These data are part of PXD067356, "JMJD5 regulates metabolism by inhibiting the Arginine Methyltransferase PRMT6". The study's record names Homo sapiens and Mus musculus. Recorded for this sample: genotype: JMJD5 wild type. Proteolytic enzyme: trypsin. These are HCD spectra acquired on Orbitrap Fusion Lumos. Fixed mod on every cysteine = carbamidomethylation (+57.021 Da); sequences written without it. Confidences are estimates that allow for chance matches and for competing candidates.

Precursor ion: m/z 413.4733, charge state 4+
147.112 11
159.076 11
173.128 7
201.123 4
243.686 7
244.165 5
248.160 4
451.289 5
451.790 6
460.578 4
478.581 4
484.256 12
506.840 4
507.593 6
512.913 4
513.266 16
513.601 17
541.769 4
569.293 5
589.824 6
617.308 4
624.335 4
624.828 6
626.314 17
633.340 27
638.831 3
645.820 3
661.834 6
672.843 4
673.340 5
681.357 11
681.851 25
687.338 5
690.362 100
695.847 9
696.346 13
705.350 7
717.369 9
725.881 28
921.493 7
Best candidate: ISANSTRPARWYTK
P(correct): 99%
PTMs: none; Formula: C73H115N23O21; Precursor error: +0.2 ppm; Matched intensity: 72%; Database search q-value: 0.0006; Protein: Breast cancer type 2 susceptibility protein (BRCA2, P51587); Location: 2778-2791; Measured neutral mass: 1649.864 Da; Order taken from the database: T6-R7, P8-Y12
Fragment ions:
147.112 11 y1
159.076 11 internal-SA
173.128 7 a2
201.123 4 b2
243.686 7 n/a
244.165 5 a3
248.160 4 y2
451.289 5 n/a
451.790 6 n/a
460.578 4 y11+++
478.581 4 n/a
484.256 12 y12+++
506.840 4 n/a
507.593 6 n/a
512.913 4 n/a
513.266 16 y13+++
513.601 17 y13+++ iso1
541.769 4 n/a
569.293 5 n/a
589.824 6 y9++
617.308 4 n/a
624.335 4 y10-H2O++
624.828 6 y10-NH3++
626.314 17 n/a
633.340 27 y10++
638.831 3 n/a
645.820 3 n/a
661.834 6 n/a
672.843 4 n/a
673.340 5 n/a
681.357 11 y11-H2O++
681.851 25 y11-NH3++
687.338 5 n/a
690.362 100 y11++
695.847 9 n/a
696.346 13 n/a
705.350 7 n/a
717.369 9 y12-NH3++
725.881 28 y12++
921.493 7 y7